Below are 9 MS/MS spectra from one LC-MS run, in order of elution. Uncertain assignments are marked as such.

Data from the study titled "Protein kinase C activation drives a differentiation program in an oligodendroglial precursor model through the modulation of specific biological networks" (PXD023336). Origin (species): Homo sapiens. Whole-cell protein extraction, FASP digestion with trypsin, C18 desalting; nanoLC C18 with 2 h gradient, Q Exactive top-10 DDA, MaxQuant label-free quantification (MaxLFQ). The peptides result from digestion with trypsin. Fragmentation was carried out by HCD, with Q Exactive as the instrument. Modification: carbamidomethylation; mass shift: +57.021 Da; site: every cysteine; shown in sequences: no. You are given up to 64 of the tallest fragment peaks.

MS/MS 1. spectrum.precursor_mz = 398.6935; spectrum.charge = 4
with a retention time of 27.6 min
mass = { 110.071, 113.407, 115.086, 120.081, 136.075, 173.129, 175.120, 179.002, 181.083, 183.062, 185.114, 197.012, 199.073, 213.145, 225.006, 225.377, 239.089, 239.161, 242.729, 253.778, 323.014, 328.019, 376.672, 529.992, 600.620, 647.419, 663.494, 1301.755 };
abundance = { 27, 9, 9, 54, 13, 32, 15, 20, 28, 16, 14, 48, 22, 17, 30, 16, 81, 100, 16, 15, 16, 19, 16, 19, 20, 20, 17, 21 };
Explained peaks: no ion series assigned
Sequence: not identified

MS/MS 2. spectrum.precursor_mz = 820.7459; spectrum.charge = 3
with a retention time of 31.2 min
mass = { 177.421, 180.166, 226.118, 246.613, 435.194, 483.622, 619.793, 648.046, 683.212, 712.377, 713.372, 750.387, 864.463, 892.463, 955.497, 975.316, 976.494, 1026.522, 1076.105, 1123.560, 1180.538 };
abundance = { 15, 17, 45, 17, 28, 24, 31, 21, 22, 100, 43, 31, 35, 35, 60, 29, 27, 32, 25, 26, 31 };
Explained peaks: 712.38 [y7]; 955.50 [y10 +SGV]; 1026.52 [y11 +A]; 750.39 [b7]; 892.46 [b9 +AA]; 976.49 [b10-NH3]; 864.46 [a9]; 226.12 [internal PQ]
Sequence: RPAPAQEAATEGPSAASGVPQTGPGR, 60%

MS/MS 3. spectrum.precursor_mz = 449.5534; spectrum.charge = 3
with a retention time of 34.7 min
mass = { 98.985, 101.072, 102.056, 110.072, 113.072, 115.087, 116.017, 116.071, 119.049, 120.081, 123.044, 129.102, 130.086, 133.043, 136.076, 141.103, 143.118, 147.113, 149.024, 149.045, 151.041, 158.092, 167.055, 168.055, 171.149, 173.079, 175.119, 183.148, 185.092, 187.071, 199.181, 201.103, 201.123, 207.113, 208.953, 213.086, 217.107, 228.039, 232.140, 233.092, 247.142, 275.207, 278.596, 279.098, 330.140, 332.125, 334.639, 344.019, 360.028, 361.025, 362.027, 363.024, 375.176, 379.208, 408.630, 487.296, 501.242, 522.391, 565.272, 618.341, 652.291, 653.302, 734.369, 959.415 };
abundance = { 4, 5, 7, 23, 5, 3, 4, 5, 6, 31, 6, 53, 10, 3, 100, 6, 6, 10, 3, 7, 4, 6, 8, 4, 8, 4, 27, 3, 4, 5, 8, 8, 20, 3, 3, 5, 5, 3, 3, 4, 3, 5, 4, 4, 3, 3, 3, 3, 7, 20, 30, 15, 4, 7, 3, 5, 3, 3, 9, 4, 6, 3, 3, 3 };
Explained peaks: no ion series assigned
Sequence: no peptide assigned

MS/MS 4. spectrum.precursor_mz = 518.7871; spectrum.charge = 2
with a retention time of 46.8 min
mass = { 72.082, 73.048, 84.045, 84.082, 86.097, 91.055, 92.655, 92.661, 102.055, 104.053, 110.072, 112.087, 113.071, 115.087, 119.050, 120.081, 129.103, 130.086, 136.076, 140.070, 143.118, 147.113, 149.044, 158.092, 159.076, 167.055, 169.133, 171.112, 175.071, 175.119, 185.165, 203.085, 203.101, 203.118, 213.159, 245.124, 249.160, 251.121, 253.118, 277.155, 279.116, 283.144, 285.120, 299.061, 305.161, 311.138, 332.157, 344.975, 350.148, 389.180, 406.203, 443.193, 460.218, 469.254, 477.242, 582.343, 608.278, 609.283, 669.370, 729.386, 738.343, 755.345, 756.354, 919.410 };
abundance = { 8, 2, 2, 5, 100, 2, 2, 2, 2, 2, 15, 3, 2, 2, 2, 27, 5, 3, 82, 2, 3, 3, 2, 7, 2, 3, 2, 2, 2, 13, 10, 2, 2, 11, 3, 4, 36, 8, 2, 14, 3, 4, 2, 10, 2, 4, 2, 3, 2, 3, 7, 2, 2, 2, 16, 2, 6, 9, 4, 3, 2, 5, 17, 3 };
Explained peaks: no ion series assigned
Sequence: unknown

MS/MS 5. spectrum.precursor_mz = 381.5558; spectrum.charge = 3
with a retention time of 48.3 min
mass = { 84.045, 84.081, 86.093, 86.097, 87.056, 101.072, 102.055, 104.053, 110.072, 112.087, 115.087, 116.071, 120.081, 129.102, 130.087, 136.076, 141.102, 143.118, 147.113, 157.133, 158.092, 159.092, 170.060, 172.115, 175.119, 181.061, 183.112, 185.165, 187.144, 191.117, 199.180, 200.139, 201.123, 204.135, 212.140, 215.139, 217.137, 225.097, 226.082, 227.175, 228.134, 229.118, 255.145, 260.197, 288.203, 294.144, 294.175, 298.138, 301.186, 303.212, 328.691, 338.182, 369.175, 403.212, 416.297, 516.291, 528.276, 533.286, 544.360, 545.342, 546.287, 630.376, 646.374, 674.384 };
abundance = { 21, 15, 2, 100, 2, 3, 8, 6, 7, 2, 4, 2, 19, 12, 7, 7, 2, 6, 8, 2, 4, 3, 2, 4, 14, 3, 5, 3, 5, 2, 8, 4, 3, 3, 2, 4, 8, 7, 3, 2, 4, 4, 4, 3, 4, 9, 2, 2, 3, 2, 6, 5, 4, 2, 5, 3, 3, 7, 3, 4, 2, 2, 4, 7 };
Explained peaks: 147.11 [y1 +K]; 303.21 [y2 +R]; 416.30 [y3 +L]; 545.34 [y4 +E]; 674.38 [y5 +E]; 129.10 [y1-H2O]; 130.09 [y1-NH3]; 200.14 [y3-NH3++]; 328.69 [y5-H2O++]; 225.10 [b2-H2O]; 226.08 [b2-NH3]; 338.18 [b3-H2O]; 101.07 [a1]; 528.28 [internal EELR]; 84.05 [imm(E-H2O)]; 84.08 [imm(K-NH3)]; 86.10 [imm(L/I)]; 87.06 [imm(N)]; 102.06 [imm(E)]; 112.09 [imm(R-NH3)]
Sequence: QNLIEELRK, 80%

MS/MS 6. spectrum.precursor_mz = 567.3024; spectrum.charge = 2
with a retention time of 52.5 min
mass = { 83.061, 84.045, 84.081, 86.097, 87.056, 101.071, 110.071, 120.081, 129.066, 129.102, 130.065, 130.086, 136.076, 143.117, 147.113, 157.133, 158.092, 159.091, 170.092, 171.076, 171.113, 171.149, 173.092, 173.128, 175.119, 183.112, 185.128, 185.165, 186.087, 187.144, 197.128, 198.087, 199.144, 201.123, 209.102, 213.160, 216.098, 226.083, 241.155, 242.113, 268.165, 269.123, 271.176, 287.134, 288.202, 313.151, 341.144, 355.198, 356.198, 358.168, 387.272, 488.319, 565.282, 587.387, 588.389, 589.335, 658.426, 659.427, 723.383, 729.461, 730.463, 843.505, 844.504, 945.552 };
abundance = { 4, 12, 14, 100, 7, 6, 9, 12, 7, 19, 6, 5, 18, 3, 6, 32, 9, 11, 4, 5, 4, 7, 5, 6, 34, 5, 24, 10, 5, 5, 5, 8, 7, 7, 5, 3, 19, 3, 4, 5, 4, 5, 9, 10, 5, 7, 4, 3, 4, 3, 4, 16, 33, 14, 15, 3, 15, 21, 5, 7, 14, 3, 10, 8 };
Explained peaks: no ion series assigned
Sequence: not identified

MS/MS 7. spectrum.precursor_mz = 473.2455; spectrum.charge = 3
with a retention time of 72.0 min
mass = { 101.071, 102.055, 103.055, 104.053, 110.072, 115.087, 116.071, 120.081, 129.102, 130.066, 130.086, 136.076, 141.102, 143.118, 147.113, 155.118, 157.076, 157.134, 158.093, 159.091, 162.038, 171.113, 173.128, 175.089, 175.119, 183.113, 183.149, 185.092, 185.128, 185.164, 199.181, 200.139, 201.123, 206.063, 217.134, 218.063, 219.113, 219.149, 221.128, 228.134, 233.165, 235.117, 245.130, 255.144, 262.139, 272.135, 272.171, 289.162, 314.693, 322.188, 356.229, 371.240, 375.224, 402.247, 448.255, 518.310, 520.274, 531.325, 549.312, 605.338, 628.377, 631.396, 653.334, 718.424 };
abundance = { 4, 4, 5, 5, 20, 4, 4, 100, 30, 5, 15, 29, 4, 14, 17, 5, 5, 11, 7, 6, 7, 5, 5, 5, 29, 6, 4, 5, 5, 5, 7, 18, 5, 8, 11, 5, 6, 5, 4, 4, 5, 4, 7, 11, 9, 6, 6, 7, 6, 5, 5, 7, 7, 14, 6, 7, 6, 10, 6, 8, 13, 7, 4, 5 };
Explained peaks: no ion series assigned
Sequence: unidentified

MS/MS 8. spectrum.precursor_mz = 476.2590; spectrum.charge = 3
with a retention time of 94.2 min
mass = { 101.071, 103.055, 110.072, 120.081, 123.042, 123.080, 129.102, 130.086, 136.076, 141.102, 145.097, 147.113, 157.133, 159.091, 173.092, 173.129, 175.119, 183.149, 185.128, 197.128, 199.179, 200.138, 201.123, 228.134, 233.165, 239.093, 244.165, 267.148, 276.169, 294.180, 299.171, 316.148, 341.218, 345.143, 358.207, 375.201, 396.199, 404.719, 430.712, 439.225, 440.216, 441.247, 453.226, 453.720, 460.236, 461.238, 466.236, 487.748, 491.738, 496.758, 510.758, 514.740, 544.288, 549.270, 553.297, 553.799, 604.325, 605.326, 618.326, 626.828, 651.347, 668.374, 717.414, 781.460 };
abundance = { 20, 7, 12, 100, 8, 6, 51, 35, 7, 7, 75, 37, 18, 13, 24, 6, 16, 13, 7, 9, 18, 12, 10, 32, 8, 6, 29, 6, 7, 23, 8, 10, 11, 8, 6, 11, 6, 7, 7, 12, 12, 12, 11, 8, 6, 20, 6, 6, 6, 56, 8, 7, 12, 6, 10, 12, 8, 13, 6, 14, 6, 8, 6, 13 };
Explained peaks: 175.12 [y1 +R]; 510.76 [y9++]; 197.13 [b2 +VP]; 294.18 [b3 +P]; 276.17 [b3-H2O]; 101.07 [imm(Q)]; 120.08 [imm(F)]
Sequence: VPPLFVPQGTSER, 25%

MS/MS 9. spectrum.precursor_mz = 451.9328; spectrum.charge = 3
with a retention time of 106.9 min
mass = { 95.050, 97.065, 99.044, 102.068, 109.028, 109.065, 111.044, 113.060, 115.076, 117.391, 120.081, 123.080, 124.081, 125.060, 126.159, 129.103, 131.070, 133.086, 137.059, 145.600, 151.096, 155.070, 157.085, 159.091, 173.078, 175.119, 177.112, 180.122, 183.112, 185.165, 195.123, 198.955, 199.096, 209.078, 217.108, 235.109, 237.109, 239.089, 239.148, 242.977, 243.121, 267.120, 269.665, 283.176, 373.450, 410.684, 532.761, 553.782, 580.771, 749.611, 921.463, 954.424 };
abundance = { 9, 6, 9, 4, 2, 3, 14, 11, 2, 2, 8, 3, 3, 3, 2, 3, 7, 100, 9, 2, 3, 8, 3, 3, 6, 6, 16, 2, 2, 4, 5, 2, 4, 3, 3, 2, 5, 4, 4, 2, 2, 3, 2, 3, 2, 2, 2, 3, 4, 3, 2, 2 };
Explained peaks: no ion series assigned
Sequence: none found